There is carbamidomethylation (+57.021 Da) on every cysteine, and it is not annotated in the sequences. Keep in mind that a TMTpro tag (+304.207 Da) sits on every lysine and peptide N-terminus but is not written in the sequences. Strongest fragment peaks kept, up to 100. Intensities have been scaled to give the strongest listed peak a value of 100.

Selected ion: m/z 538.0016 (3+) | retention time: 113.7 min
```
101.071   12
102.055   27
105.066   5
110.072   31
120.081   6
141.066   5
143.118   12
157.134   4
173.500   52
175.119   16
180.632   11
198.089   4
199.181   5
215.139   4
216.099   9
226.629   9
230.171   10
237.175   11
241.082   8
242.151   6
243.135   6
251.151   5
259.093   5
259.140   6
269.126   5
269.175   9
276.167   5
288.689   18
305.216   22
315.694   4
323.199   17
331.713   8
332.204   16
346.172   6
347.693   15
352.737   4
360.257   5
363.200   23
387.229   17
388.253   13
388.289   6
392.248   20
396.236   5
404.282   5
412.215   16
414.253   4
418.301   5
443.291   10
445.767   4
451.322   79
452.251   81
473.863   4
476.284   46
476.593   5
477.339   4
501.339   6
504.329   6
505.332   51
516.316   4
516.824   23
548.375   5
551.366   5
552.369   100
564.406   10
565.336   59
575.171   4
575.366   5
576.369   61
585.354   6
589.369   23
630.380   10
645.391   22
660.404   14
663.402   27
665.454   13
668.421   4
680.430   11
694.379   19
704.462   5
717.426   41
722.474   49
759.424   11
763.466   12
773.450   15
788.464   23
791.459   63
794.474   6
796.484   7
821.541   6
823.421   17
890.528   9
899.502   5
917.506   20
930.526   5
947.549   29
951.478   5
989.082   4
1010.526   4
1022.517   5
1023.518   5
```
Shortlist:
1) SIASQVGITK (99%)
Chemical formula: C59[13C]14H128N14[15N]4O21; Mass error: -1.4 ppm; Matched intensity: 39%; Bond coverage: 9 of 9; Protein's organism: Mus musculus
Fragment annotation: 101.071 [Imm-Q] | 305.216 [intact tag] | 352.737 [y4-H2O^2+] | 392.248 [b1] | 451.322 [y1] | 477.339 [a2] | 505.332 [b2] | 548.375 [a3] | 552.369 [y2] | 576.369 [b3] | 645.391 [b4-H2O] | 663.402 [b4] | 665.454 [y3] | 704.462 [y4-H2O] | 722.474 [y4] | 763.466 [a5] | 773.450 [b5-H2O] | 791.459 [b5] | 821.541 [y5] | 890.528 [b6] | 930.526 [b7-NH3] | 947.549 [b7]

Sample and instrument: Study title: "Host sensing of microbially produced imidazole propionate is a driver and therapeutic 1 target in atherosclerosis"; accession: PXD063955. Biological source: Mus musculus. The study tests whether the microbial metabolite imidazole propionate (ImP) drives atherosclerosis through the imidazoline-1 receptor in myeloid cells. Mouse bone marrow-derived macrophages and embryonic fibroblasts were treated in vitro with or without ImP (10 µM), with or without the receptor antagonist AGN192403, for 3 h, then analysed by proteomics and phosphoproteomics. The proteins had been digested by trypsin. Spectra from Orbitrap Fusion, fragmentation method HCD.